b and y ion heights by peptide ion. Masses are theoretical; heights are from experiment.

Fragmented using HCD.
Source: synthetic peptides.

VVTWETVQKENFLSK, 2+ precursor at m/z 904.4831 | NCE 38
147.113	32	y1
199.144	100	b2
234.145	63	y2
300.192	47	b3
347.229	21	y3
494.297	11	y4
608.340	28	y5
615.314	11	b5
716.361	6	b6
737.383	32	y6
805.415	5	y13^2
865.478	35	y7
993.536	23	y8
1092.605	14	y9
1193.652	32	y10
1322.695	29	y11
1508.774	7	y12

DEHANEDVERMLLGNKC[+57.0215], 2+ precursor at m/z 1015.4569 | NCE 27
382.136	29	b3
453.173	14	b4
478.208	29	y4
591.292	14	y5
696.258	14	b6
811.285	14	b7
862.389	14	b15^2
893.422	57	y15^2
926.436	100	b16^2
957.943	57	y16^2
1439.622	29	b12
1552.706	29	b13

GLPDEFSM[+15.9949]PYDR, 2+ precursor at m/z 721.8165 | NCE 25
171.113	1	b2
175.119	1	y1
550.262	9	y4
636.764	100	y10^2
659.304	1	b6
697.297	2	y5
784.329	7	y6
931.398	6	y7
1060.440	3	y8
1175.467	3	y9
1272.520	5	y10

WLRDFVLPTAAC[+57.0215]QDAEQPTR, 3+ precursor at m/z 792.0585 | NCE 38
175.119	37	y1
276.167	3	y2
373.219	79	y3
501.278	33	y4
571.299	11	b4
630.321	24	y5
701.358	61	y6
718.367	21	b5
816.385	41	y7
817.436	71	b6
930.520	100	b7
944.443	34	y8
1104.474	32	y9
1128.620	11	b9
1175.511	26	y10
1199.657	7	b10
1246.548	12	y11
1270.694	10	b11
1347.596	4	y12

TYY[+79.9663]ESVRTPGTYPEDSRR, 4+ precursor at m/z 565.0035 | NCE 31
175.119	2	y1
209.630	11	y3^2
265.118	4	b2
267.143	2	y4^2
380.191	6	y6^2
461.723	2	y7^2
478.908	2	y12^3
508.148	2	b3
511.930	2	y13^3
540.941	7	y14^3
583.955	17	y15^3
589.283	7	y10^2
639.807	2	y11^2
664.965	100	y16^3
719.320	35	y17^3
759.374	4	y6

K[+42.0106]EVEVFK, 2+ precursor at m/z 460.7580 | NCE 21
147.113	32	y1
294.181	45	y2
300.155	55	b2
393.250	16	y3
399.224	22	b3
522.292	23	y4
528.266	20	b4
621.361	100	y5
627.335	22	b5
750.403	31	y6
774.403	10	b6